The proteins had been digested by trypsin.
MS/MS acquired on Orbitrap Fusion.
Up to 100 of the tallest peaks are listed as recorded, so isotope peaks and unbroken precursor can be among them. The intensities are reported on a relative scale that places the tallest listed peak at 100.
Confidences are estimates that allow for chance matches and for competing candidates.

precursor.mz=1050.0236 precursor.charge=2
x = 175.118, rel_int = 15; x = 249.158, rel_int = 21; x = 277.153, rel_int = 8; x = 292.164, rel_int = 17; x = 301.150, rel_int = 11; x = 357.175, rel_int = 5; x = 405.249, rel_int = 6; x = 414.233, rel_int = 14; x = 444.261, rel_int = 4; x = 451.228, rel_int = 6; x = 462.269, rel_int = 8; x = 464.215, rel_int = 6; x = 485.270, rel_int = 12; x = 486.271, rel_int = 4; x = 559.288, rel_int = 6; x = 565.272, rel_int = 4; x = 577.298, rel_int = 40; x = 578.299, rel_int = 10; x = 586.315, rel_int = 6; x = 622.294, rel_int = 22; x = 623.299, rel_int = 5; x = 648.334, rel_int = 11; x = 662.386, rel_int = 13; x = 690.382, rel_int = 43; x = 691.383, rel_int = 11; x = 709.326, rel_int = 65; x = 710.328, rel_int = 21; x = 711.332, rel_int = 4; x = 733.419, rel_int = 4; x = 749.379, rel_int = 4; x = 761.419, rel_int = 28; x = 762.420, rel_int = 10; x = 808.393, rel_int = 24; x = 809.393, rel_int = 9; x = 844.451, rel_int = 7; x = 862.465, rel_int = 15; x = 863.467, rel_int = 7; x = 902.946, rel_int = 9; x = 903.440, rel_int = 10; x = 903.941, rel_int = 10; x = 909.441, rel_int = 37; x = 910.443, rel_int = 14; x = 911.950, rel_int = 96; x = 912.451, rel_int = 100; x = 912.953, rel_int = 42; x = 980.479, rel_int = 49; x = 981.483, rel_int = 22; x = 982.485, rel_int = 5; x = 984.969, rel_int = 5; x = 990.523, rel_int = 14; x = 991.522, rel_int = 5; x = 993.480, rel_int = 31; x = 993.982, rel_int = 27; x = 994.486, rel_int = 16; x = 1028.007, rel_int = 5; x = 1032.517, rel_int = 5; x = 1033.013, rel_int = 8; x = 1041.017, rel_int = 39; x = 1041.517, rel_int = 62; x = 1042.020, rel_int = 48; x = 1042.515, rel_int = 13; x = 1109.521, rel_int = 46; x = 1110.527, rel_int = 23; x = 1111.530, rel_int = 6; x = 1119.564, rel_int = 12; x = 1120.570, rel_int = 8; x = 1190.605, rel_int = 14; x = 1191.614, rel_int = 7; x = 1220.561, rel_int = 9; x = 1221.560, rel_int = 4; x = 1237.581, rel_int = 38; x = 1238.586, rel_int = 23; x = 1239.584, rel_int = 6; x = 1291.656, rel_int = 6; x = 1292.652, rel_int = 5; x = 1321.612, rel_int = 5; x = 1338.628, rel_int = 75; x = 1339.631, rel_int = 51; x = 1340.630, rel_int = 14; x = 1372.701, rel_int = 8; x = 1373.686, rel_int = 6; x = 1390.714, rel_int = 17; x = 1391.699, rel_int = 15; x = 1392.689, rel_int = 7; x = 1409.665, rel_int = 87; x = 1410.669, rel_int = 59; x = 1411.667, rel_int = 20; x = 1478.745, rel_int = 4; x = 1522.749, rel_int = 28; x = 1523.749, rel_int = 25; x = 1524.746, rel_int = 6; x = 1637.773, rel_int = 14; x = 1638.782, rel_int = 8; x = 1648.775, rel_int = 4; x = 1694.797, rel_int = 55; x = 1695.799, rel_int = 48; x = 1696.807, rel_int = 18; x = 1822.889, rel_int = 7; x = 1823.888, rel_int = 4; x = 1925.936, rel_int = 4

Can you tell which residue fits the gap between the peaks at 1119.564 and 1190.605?
Gap: 71.041 | Match: alanine (A) | Residue mass: 71.037

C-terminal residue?
R, arginine.

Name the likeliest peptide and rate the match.
  IYKGDIATQEATVSGNFER, 0.99

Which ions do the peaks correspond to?
- y_17^2 isotope, 912.451
- y_17^2, 911.950
- y_13, 1409.665
- y_12, 1338.628
- y_6, 709.326
- prec-NH3^2, 1041.517
- y_13 isotope, 1410.669
- y_16, 1694.797
- y_12 isotope, 1339.631
- y_9, 980.479
- prec-NH3^2 isotope, 1042.020
- y_16 isotope, 1695.799
- y_10, 1109.521
- b_6, 690.382
- y_17^2 2nd isotope, 912.953
- b_5, 577.298
- prec-H2O^2, 1041.017
- y_11, 1237.581
- y_8, 909.441
- y_18^2, 993.480
- y_14, 1522.749
- b_7, 761.419
- y_18^2 isotope, 993.982
- y_14 isotope, 1523.749
- y_7, 808.393
- y_11 isotope, 1238.586
- y_10 isotope, 1110.527
- y_9 isotope, 981.483
- y_5, 622.294
- y_6 isotope, 710.328
- a_2, 249.158
- y_13 2nd isotope, 1411.667
- y_16 2nd isotope, 1696.807
- YK internal, 292.164
- b_13, 1390.714
- y_18^2 2nd isotope, 994.486
- y_1, 175.118
- b_8, 862.465
- y_15, 1637.773
- b_11, 1190.605
- y_8 isotope, 910.443
- y_12 2nd isotope, 1340.630
- KGDI internal, 414.233
- b_9, 990.523
- a_6, 662.386
- prec-NH3^2 2nd isotope, 1042.515
- b_10, 1119.564
- KGD internal, 301.150
- b_6 isotope, 691.383
- b_5 isotope, 578.299
- b_7 isotope, 762.420
- y_17-H2O^2 isotope, 903.440
- y_17-H2O^2 2nd isotope, 903.941
- y_17-H2O^2, 902.946
- y_7 isotope, 809.393
- y_11-NH3, 1220.561
- y_15 isotope, 1638.782
- b_4, 462.269
- b_2, 277.153
- b_10 isotope, 1120.570
- b_13-H2O, 1372.701
- b_8-H2O, 844.451
- b_8 isotope, 863.467
- b_11 isotope, 1191.614
- y_17, 1822.889
- b_5-H2O, 559.288
- y_11 2nd isotope, 1239.584
- y_10 2nd isotope, 1111.530
- b_12, 1291.656
- y_14 2nd isotope, 1524.746
- YKGD internal, 464.215
- b_13-NH3, 1373.686
- y_3, 451.228
- b_3, 405.249
- b_9 isotope, 991.522
- y_18-NH3^2, 984.969
- y_12-NH3, 1321.612
- y_5 isotope, 623.299
- GDIA internal, 357.175
- b_12 isotope, 1292.652
- y_9 2nd isotope, 982.485
- y_6 2nd isotope, 711.332
- y_17 isotope, 1823.888
- y_11-NH3 isotope, 1221.560
- y_4, 565.272
- b_4-H2O, 444.261
- a_7, 733.419

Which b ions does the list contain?
b2, b3, b4, b5, b6, b7, b8, b9, b10, b11, b12 and b13.